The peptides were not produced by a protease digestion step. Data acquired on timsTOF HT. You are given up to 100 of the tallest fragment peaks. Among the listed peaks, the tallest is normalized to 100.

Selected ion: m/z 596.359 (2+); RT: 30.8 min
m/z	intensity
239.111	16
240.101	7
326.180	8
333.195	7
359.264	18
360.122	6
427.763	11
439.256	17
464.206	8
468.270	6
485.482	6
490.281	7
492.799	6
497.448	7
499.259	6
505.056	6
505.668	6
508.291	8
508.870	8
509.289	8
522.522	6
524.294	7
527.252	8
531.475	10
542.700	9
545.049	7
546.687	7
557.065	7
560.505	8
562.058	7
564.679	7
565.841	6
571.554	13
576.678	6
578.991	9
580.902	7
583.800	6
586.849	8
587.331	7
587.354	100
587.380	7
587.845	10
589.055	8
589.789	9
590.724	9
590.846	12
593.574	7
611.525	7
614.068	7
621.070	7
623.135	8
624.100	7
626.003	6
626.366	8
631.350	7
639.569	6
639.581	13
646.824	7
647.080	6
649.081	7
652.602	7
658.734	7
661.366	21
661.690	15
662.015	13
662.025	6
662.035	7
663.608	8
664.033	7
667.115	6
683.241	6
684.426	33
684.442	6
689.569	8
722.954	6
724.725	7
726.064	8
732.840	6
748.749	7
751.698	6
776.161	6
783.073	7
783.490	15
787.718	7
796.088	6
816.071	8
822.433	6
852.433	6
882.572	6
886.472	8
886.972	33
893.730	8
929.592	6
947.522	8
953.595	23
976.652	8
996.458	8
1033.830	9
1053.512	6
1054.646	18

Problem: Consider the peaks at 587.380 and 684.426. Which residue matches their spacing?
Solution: Delta = 97.046; match: proline (P) (residue mass 97.053).

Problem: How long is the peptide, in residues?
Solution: A total of 11 residues.

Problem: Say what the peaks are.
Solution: 359.264 = y3, 587.380 = y5, 684.426 = y6, 783.490 = y7, 882.572 = y8, 953.595 = y9, 1054.646 = y10, 239.111 = b2, 508.291 = b5, 490.281 = b5-H2O, 587.331 = b6-H2O, 587.354 = p-H2O++, 587.845 = p-NH3++, 439.256 = int. PLDL

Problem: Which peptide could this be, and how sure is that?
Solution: HTAVVPLDLVK
Chance of being right: 99%
Competing matches: n/a

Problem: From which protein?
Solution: Solute carrier family 25 member 3 (Slc25a3, Q8VEM8), residues 75 to 85.

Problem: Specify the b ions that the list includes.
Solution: b2 and b5.

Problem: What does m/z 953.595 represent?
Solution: Peak m/z 953.595 -> y9: the last 9 residues (AVVPLDLVK), charge 1+.

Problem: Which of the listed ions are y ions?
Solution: y3, y5, y6, y7, y8, y9 and y10.